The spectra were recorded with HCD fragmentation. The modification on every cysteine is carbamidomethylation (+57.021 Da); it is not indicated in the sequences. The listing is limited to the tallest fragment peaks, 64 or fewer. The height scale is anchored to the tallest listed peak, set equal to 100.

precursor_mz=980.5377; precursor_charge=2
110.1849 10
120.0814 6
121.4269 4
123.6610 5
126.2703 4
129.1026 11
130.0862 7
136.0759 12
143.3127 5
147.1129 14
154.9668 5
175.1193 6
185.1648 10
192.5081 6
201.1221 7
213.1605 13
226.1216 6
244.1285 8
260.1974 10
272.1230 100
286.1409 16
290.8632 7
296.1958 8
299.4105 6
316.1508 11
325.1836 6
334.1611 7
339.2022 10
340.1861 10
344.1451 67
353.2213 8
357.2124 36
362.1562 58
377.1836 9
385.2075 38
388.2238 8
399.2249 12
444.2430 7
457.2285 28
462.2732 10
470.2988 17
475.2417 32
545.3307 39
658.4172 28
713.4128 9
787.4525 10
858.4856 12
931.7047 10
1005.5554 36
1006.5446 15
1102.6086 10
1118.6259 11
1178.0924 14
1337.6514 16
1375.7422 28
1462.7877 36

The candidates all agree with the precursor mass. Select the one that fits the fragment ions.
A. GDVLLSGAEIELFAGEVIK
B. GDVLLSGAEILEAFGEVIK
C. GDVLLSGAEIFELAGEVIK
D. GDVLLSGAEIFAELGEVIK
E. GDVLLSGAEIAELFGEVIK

GDVLLSGAEIFAELGEVIK, labeled D.

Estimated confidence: firm
Explained peaks: 272.12 = b3, 545.33 = y5, 385.21 = b4, 1462.79 = y14, 1005.56 = y9, 357.21 = a4, 658.42 = y6, 1375.74 = y13, 470.30 = y4-H2O, 286.14 = GEV internal, 147.11 = y1, 213.16 = VL internal, 399.22 = LGEV internal, 858.49 = y8, 129.10 = y1-H2O, 1118.63 = y10, 185.16 = VL-CO internal, 787.45 = y7, 260.20 = y2, 244.13 = a3, 201.12 = LS internal, 130.09 = y1-NH3, 120.08 = immonium F